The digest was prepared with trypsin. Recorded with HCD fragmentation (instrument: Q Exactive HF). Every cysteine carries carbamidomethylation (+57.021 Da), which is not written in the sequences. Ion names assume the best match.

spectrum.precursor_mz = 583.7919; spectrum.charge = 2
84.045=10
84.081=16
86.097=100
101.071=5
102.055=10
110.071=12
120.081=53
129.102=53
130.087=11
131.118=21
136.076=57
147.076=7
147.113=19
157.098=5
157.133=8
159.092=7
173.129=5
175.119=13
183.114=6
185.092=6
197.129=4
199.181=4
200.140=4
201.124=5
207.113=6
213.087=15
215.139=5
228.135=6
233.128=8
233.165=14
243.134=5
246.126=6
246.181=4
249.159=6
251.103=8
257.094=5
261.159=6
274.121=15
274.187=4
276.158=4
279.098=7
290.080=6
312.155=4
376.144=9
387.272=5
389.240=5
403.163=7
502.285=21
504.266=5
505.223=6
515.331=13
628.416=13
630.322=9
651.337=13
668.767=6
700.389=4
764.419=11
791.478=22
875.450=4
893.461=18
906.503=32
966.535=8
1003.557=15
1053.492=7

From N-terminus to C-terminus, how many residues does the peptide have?
Number of residues: 9.

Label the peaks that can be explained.
* 147.11 = y1 +K
* 276.16 = y2 +E
* 389.24 = y3 +L
* 504.27 = y4 +D
* 651.34 = y5 +F
* 764.42 = y6 +I
* 893.46 = y7 +E
* 1053.49 = y8 +C
* 274.12 = b2 +LC
* 403.16 = b3 +E
* 129.10 = y1-H2O
* 130.09 = y1-NH3
* 875.45 = y7-H2O
* 246.13 = a2
* 84.05 = immonium E-H2O
* 84.08 = immonium K-NH3
* 86.10 = immonium L/I
* 102.06 = immonium E
* 120.08 = immonium F

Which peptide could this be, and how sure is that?
LCEIFDLEK (confident, 99%)
Further peaks fit a co-eluting peptide: YPDYLQIVR (2+), giving y1 175.12, y2 274.19, y3 387.27, y4 515.33, y5 628.42, y6 791.48, y7 906.50, y8 1003.56